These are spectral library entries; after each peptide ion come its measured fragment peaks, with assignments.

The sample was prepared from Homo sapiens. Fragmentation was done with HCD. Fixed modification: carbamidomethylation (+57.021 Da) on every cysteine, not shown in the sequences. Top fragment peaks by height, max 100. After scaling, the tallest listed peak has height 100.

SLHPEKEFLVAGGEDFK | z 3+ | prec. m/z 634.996
723.335 = 100% = y7,
294.183 = 77% = y2,
320.174 = 77% = b3-H2O,
110.072 = 75% = H immonium,
652.297 = 69% = y6,
338.185 = 65% = b3,
120.082 = 63% = F immonium,
129.103 = 57% = y1-H2O,
822.406 = 46% = y8,
186.125 = 45%,
214.120 = 36%,
185.166 = 33% = internal LV-CO,
313.189 = 32%,
842.391 = 32%,
955.471 = 29%,
136.077 = 27%,
1054.544 = 25%,
446.275 = 24%,
173.130 = 22% = a2,
147.114 = 22% = y1,
133.087 = 19%,
249.125 = 18% = internal EF-CO,
716.403 = 18%,
175.120 = 18%,
1056.515 = 18%,
409.209 = 17% = y3,
466.233 = 17%,
233.166 = 17% = internal FL-CO,
755.359 = 16%,
130.087 = 16% = y1-NH3,
235.119 = 15% = internal HP,
276.173 = 15% = y2-H2O,
359.123 = 15% = internal GGED,
290.163 = 15%,
355.200 = 15% = internal PEK,
744.401 = 14% = internal PEKEFL,
561.304 = 14%,
595.272 = 12% = y5,
484.248 = 12%,
935.498 = 12% = y9,
227.104 = 12% = internal PE,
277.121 = 11% = internal EF,
302.100 = 11% = internal GED,
207.113 = 11%,
346.151 = 11%,
261.161 = 10% = internal FL,
213.161 = 10% = internal LV,
834.394 = 10%,
430.159 = 10%,
803.406 = 10% = b7-H2O,
186.093 = 10%,
240.136 = 10% = internal EK-H2O,
1057.500 = 10%,
213.088 = 9%,
631.317 = 9% = internal PEKEF,
245.078 = 9% = internal ED,
1082.572 = 9% = y10,
302.163 = 9%,
921.437 = 8%,
169.098 = 8%,
1051.563 = 8%,
815.469 = 8%,
200.141 = 8%,
564.282 = 8% = b5,
979.409 = 8%,
512.237 = 8%,
199.109 = 7% = internal PE-CO,
187.073 = 7% = internal GE,
258.147 = 7% = internal EK,
777.382 = 7%,
251.152 = 7% = internal LH,
141.103 = 7%,
147.066 = 7%,
527.291 = 7%,
993.500 = 7%,
699.373 = 7%,
201.125 = 7% = b2,
143.119 = 6%,
824.397 = 6%,
513.315 = 6%,
127.087 = 6%,
1081.573 = 6% = b9,
412.151 = 6%,
427.236 = 6%,
138.067 = 6%,
231.150 = 6%,
603.302 = 6%,
705.329 = 6% = y7-H2O,
746.337 = 6%,
254.152 = 6%,
228.136 = 6% = internal VAG,
529.231 = 6%,
992.473 = 6%,
969.493 = 6% = b8 M+1,
692.372 = 6% = b6,
903.425 = 6%,
231.115 = 6%,
968.487 = 6% = b8,
399.154 = 6%,
162.092 = 5%
Match probability: 99%

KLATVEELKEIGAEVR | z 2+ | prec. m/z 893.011
1272.681 = 100% = y11,
129.102 = 99%,
901.513 = 89% = y8,
773.417 = 82% = y7,
274.188 = 76% = y2,
1014.596 = 63% = y9,
1143.643 = 61% = y10,
644.376 = 59% = y6,
175.120 = 52% = y1,
531.290 = 49% = y5,
1371.752 = 44% = y12,
288.203 = 42%,
1472.792 = 31% = y13,
884.515 = 30% = b8,
1543.829 = 30% = y14,
136.076 = 28%,
772.429 = 27% = y14²⁺,
813.410 = 26%,
949.484 = 24%,
120.081 = 24%,
110.072 = 24%,
210.026 = 22%,
185.129 = 22% = internal LA,
268.165 = 22% = internal LAT-H2O,
313.224 = 21% = b3,
254.150 = 20%,
178.054 = 19%,
159.092 = 19%,
201.123 = 18% = internal TV,
485.344 = 18% = a5,
155.118 = 18%,
197.165 = 17%,
428.289 = 16%,
147.113 = 16%,
495.334 = 16% = b5-H2O,
286.175 = 16% = internal LAT,
1254.708 = 15%,
885.507 = 15%,
396.259 = 15% = b4-H2O,
371.171 = 15%,
183.149 = 15%,
828.971 = 15% = y15²⁺,
242.187 = 13% = b2,
138.055 = 13%,
509.218 = 13%,
401.203 = 13% = internal ATVE,
771.422 = 13% = b7,
1165.584 = 12%,
659.382 = 12%,
1029.607 = 12%,
1474.793 = 12%,
173.129 = 12% = internal TV-CO,
295.213 = 12% = b3-H2O,
829.459 = 12%,
199.181 = 12%,
126.055 = 11%,
229.119 = 11% = internal VE,
884.998 = 11%,
737.404 = 11% = y13²⁺ M+1,
513.339 = 11% = b5,
155.081 = 11%,
346.151 = 10%,
625.319 = 10%,
1350.658 = 10%,
1255.687 = 10%,
1349.654 = 10%,
549.282 = 10%,
358.161 = 10% = internal VEE,
330.165 = 10% = internal TVE,
530.247 = 9%,
101.071 = 9%,
629.327 = 9%,
367.235 = 9%,
414.271 = 9% = b4,
763.394 = 9%,
199.108 = 9%,
1141.645 = 9% = b10,
736.901 = 9% = y13²⁺,
169.134 = 9%,
130.065 = 9%,
474.267 = 9% = y4,
224.177 = 9% = b2-H2O,
750.400 = 9%,
214.191 = 9% = a2,
1400.759 = 8%,
615.295 = 8%,
642.381 = 8% = b6,
481.220 = 8%,
884.011 = 8% = p-H2O²⁺,
1373.732 = 8%,
215.139 = 8%,
197.129 = 8%,
1271.738 = 6%,
308.138 = 5%,
101.108 = 5% = a1,
170.059 = 5%,
204.087 = 5%,
259.093 = 5% = internal EE,
755.414 = 5% = y7-H2O,
1125.640 = 5% = y10-H2O
Match probability: 99%

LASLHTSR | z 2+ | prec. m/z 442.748
272.173 = 100%,
175.121 = 26% = y1,
700.378 = 18% = y6,
186.125 = 16%,
500.260 = 15% = y4,
215.140 = 13%,
129.103 = 13%,
197.130 = 13%,
130.087 = 13%,
157.135 = 12% = a2,
363.202 = 11% = y3,
702.335 = 11%,
673.430 = 9%,
409.233 = 9%,
185.130 = 8% = b2,
199.182 = 8%,
187.145 = 8%,
110.072 = 8% = H immonium,
601.286 = 8%,
373.174 = 7%,
488.202 = 7%,
254.154 = 6% = b3-H2O,
201.124 = 6%,
771.418 = 5% = y7,
651.360 = 5%,
895.452 = 5%,
684.326 = 5%,
255.147 = 5%,
173.129 = 5%,
120.081 = 5%,
169.134 = 5%,
303.205 = 5%,
355.163 = 5%,
127.087 = 5%,
613.346 = 5% = y5,
147.113 = 4%,
421.252 = 4%,
538.276 = 4%,
221.086 = 4%,
159.077 = 4%,
330.167 = 4%,
203.104 = 4%,
185.093 = 4%,
131.082 = 4%,
240.135 = 4%,
157.098 = 4%,
686.345 = 4%,
815.419 = 3%,
143.119 = 3%,
214.120 = 3%,
473.314 = 3%,
250.635 = 3% = y4²⁺,
141.103 = 3%,
823.410 = 3%,
227.177 = 3%,
129.067 = 2%,
155.082 = 2%,
158.093 = 2% = y1-NH3,
894.457 = 2%,
171.150 = 2%,
226.120 = 2%,
225.125 = 2%,
376.258 = 2%,
797.404 = 2%,
230.151 = 2%,
310.215 = 2%,
241.629 = 2% = y4-H2O²⁺,
112.076 = 2%,
235.119 = 2%,
212.140 = 2%,
243.135 = 2%,
141.066 = 2%,
169.098 = 2%,
157.110 = 2% = y1-H2O,
221.130 = 2%,
526.288 = 2%,
818.500 = 2%,
204.136 = 2%,
258.147 = 2%,
229.119 = 2%,
655.365 = 1%,
140.083 = 1%,
337.155 = 1%,
245.079 = 1%,
298.177 = 1%,
489.344 = 1%,
329.192 = 1%,
142.123 = 1%,
244.095 = 1%,
343.237 = 1%,
233.167 = 1%,
350.693 = 1% = y6²⁺,
482.247 = 1% = y4-H2O,
222.126 = 1%,
239.095 = 1%,
320.176 = 1%,
358.161 = 1%,
648.283 = 1%,
213.125 = 1%,
640.313 = 1%
Match probability: 90%